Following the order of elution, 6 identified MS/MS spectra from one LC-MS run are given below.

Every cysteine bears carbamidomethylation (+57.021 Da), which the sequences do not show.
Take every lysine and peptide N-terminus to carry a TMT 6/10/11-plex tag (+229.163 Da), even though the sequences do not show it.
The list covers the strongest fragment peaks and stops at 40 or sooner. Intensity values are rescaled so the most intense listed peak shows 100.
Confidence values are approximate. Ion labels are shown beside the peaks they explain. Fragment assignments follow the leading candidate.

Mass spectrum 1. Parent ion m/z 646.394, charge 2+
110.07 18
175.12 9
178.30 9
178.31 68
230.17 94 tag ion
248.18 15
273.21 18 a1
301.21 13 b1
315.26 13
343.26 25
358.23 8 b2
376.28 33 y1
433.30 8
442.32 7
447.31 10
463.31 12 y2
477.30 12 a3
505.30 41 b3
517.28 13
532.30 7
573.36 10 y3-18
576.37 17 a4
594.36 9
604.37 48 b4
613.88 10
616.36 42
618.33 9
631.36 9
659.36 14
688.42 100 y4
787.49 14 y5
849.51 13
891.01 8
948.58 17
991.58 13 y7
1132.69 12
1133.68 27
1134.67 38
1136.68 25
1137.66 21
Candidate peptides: {"AGFVPQSK": "99%"}
Neutral mass: 1290.773 Da
Order taken from the database: P5-Q6

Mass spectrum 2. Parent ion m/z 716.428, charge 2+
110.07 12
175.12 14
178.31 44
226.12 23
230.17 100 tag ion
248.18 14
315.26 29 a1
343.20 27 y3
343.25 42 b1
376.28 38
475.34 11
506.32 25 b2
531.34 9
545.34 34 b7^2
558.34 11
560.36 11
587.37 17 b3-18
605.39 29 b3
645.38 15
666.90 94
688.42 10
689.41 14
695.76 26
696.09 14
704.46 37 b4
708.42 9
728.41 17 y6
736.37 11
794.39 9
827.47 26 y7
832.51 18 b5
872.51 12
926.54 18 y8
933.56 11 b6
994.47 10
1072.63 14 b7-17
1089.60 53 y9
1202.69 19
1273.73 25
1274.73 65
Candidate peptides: {"LYVVQTRPQV": "99%"}
Neutral mass: 1430.841 Da
Order taken from the database: P8-V10
Probably co-isolated: GEGYSAEAVALPSTPNK [z=3] - 376.28: y1, 688.42: y4, 794.39: b6, 872.51: y6, 994.47: b8

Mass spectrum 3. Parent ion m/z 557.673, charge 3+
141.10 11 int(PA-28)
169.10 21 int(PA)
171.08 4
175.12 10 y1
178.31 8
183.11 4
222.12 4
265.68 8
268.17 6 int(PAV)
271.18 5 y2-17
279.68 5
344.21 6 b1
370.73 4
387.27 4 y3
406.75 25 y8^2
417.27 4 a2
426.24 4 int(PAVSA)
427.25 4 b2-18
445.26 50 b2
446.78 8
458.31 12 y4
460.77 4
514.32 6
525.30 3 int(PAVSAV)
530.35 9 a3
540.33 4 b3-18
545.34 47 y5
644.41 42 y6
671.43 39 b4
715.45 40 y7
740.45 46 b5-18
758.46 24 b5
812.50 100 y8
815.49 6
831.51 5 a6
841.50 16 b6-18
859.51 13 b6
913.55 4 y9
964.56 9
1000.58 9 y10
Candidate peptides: {"NTLLSTPAVSAVIR": "99%"}
Neutral mass: 1669.997 Da
Order taken from the database: V12-I13

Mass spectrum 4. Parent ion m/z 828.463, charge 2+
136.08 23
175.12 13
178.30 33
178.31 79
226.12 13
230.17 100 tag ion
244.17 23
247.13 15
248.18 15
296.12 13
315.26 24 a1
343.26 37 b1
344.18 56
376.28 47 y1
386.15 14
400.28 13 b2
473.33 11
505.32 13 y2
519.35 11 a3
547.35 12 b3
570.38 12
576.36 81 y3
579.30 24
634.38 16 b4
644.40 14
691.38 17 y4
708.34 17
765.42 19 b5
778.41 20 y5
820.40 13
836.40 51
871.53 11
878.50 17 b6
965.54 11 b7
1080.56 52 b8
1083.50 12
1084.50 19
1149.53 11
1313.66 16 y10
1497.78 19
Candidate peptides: {"IGFSMISDAEK": "99%"}
Neutral mass: 1654.911 Da
Order taken from the database: none

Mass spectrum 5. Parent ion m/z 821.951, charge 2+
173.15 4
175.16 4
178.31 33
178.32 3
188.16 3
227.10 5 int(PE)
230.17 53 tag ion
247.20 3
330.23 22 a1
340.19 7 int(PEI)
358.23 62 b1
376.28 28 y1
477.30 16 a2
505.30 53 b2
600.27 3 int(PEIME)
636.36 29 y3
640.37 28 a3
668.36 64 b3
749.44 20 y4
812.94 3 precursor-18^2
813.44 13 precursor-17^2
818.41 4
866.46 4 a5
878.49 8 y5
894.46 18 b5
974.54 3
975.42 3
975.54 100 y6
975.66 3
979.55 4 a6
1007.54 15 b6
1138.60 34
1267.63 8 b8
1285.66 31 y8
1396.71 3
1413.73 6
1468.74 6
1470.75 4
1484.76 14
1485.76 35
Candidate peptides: {"QFYPEIMEK": "99%"}
Neutral mass: 1641.887 Da
Order taken from the database: M7-E8

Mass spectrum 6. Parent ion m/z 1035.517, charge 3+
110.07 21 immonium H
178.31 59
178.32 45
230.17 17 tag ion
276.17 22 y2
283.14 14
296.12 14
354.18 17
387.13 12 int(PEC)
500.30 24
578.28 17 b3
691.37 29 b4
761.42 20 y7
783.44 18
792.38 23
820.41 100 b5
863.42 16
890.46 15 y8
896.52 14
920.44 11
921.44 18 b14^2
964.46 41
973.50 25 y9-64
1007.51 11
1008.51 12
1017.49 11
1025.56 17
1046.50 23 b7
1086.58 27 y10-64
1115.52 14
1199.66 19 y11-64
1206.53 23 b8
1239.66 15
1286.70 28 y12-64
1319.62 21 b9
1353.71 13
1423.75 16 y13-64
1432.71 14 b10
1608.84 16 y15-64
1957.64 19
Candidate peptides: {"SCTIEPECIIGQHSILM(+15.99)EGSLVETR": "90%"}
Neutral mass: 3103.529 Da
Order taken from the database: S1-T3, P6-E7, G11-S14, I15-M17, G19-E23, T24-R25

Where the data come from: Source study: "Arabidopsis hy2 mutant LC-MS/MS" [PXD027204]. Sampled organism(s): Arabidopsis thaliana. Sample conditions: strain: Col-4; material: seedlings; genotype: wild type; medium: half-strength Murashige and Skoog, 1% sucrose, agar; fraction: 5. The digestion used trypsin. Precursors were fragmented using HCD; instrument: Orbitrap Fusion Lumos.